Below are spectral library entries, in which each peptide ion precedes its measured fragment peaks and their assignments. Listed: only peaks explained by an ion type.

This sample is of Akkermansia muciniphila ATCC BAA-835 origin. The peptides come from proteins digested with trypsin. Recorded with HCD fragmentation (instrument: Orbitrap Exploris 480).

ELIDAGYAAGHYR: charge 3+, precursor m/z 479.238
102.055	70	a1
110.071	94	H immonium
129.066	60	AG internal
136.076	549	Y immonium
159.076	174	DA-CO internal
175.119	163	y1
187.072	162	DA internal
193.097	168	GY-CO internal
201.123	96	ID-CO internal
207.112	70	YA-CO internal
215.139	631	a2
221.092	105	GY internal
225.123	95	b2-H2O
229.118	224	ID internal
235.109	55	YA internal
243.133	175	b2
244.093	231	DAG internal
292.129	151	AGY internal
302.154	86	y5++
337.671	170	y6++
407.157	88	DAGY internal
419.203	156	y7++
447.714	263	y8++
453.235	56	b4-H2O
475.241	97	y3
483.233	181	y9++
515.236	47	y4-NH3
532.262	525	y4
540.746	192	y10++
603.299	762	y5
674.336	999	y6
837.400	179	y7
894.421	366	y8
965.461	147	y9
1080.485	130	y10
Est. probability: 99%

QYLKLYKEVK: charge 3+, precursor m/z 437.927
102.055	40	E immonium
129.102	425	y1-H2O
130.086	80	y1-NH3
136.076	999	Y immonium
147.113	117	y1
246.181	81	y2
274.119	39	b2-H2O
292.164	36	YK internal
357.214	68	y3-H2O
375.225	34	y3
390.236	31	y6++
431.924	199	precursor-H2O+++
432.254	366	precursor-NH3+++
454.286	68	y7++
503.319	75	y4
510.826	59	y8++
515.291	39	b4-H2O
516.280	43	b4-NH3
524.793	35	b8-H2O++
525.289	46	b8-NH3++
574.332	74	b9-H2O++
574.823	34	b9-NH3++
629.367	56	b5-NH3
666.382	86	y5
779.475	65	y6
Est. probability: 99%